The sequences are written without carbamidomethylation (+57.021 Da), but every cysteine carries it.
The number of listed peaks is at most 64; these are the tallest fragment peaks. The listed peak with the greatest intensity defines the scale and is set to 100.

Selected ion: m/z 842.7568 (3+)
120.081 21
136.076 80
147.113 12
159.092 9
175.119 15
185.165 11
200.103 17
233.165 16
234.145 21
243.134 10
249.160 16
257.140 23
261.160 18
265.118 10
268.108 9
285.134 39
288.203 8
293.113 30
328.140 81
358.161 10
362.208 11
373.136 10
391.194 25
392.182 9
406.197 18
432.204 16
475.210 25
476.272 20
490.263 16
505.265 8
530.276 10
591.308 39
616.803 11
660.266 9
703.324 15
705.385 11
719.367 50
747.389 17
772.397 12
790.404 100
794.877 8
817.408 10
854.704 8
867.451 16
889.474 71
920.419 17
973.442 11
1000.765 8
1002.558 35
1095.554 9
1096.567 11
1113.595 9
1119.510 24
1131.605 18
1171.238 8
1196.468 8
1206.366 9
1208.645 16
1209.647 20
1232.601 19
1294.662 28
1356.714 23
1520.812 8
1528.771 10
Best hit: LFTWDQEAQIYELVAQTVSER [confident]
PTMs: none | Theoretical neutral mass: 2525.2438 Da | Backbone bonds with an ion: 14 of 20 | From protein: Rho guanine nucleotide exchange factor 1 (ARHGEF1, Q92888) | Residues whose order the peaks leave open: L1-F2, W4-E7, A8-Q9, S19-E20
Ion assignments:
175.119: y1
391.194: y3
490.263: y4
591.308: y5
719.367: y6
790.404: y7
889.474: y8
1002.558: y9
1131.605: y10
1294.662: y11
261.160: b2
362.208: b3
920.419: b7
1119.510: b9
1232.601: b10
772.397: y7-H2O
1113.595: y10-H2O
530.276: b4-H2O
973.442: b8-H2O
233.165: a2
200.103: int. AQ
243.134: int. EL
265.118: int. YE-CO
293.113: int. YE
373.136: int. DQE
406.197: int. IYE
505.265: int. YELV
120.081: immonium F
136.076: immonium Y
159.092: immonium W

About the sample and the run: Organism: Homo sapiens. Sample conditions: clinical group: histologically normal; time: adult; material: CD4+ T cells; extract: basic reversed-phase peptide fractionation; method: basic reversed-phase fractionation, LTQ Orbitrap Elite; fraction: 01. Peptides were fragmented with HCD.